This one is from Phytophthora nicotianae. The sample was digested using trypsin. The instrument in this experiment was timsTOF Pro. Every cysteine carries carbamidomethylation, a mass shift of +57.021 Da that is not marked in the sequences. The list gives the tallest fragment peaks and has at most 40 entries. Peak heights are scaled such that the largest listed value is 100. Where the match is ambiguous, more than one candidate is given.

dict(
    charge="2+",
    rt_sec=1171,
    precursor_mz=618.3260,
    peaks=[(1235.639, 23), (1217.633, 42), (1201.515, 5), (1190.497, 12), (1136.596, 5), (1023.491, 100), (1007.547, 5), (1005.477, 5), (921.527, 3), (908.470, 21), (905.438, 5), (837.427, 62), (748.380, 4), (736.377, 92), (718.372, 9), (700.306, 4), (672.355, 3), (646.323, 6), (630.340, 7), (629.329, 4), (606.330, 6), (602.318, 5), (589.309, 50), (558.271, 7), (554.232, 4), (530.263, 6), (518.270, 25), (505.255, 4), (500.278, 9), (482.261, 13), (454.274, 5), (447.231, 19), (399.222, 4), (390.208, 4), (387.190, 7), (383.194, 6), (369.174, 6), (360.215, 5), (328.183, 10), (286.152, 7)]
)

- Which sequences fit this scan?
  VLDATFAAGSGAR
Probability: 0.99

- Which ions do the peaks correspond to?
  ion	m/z
y11	1023.49
y8	736.38
y9	837.43
y7	589.31
y6	518.27
precursor	1235.64
y10	908.47
y5	447.23
b5-H2O	482.26
b3	328.18
b5	500.28
b7	718.37
y3-NH3	286.15
y11-H2O	1005.48
b4	399.22
b6-H2O	629.33
y4	390.21